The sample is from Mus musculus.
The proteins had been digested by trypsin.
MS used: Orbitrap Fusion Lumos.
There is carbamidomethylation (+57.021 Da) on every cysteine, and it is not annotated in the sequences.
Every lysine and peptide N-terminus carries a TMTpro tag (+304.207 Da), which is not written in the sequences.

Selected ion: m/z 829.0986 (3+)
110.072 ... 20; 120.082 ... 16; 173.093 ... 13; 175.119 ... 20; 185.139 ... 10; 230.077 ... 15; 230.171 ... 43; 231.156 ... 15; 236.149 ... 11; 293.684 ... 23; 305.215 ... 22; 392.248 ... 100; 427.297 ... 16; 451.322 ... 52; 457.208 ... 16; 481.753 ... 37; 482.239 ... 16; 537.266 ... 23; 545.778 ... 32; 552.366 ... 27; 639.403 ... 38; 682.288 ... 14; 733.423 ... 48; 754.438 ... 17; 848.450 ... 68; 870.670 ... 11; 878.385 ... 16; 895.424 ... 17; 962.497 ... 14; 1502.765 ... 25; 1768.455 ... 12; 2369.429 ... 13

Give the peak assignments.
451.322 y1; 552.366 y2; 639.403 y3; 392.248 b1; 733.423 b4; 848.450 b5; 962.497 b6; 230.077 int(DN); 457.208 int(PPFD); 120.082 imm F; 305.215 tag ion

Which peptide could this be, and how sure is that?
SPPFDNQLNVEDADSTK
Posterior probability: 99%

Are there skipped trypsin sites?
No site was missed.

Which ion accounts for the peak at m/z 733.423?
m/z 733.423, ion b4, the first 4 residues (SPPF), charge 1+.